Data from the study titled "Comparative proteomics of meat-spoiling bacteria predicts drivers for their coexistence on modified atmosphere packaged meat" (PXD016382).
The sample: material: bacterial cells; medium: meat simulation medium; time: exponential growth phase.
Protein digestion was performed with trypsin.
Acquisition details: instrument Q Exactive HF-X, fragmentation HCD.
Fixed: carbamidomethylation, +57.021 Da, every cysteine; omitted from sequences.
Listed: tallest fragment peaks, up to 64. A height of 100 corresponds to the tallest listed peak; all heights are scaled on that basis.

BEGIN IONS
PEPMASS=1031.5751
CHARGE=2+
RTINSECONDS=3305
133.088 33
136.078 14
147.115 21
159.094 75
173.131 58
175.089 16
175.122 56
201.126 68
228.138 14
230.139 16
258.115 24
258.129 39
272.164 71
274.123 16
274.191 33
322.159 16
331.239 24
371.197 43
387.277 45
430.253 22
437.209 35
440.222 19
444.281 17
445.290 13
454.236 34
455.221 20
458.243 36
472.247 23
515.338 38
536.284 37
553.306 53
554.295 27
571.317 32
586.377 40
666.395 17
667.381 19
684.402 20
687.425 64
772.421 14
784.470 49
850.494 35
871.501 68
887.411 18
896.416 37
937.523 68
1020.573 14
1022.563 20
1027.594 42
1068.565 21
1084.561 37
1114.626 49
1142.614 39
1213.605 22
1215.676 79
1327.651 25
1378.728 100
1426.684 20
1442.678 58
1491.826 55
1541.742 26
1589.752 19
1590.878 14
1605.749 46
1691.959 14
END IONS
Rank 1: QEITVLYTSGVSPENIAIK
Confidence in the match: firm, 99%
Modified residues: none
Calculated mass: 2061.0994 Da
Protein: Uncharacterized protein (BTBSAS_100086, A0A1D2LGU7)
Measured neutral mass: 2061.136 Da
Order not fixed by the main ion series: Q1-E2, G10-V11, P13-I16, A17-I18
Peak annotations: 136.078 imm. Y, 147.115 y1+, 258.115 b2+, 331.239 y3+, 371.197 b3+, 454.236 b4-H2O+, 455.221 b4-NH3+, 472.247 b4+, 553.306 b5-H2O+, 554.295 b5-NH3+, 571.317 b5+, 666.395 b6-H2O+, 667.381 b6-NH3+, 684.402 b6+, 784.470 y7+, 871.501 y8+, 1022.563 parent-H2O++, 1027.594 y10+, 1114.626 y11+, 1215.676 y12+, 1491.826 y14+, 1691.959 y16+
Likely interfering peptide: TVAWYDNEM[+15.9949]SYTAQLVR (2+), giving 175.122 y1+, 201.126 b2+, 272.164 b3+, 274.191 y2+, 387.277 y3+, 458.243 b4+, 515.338 y4+, 586.377 y5+, 687.425 y6+, 850.494 y7+, 937.523 y8+, 1084.561 y9+, 1213.605 y10+, 1327.651 y11+, 1442.678 y12+, 1605.749 y13+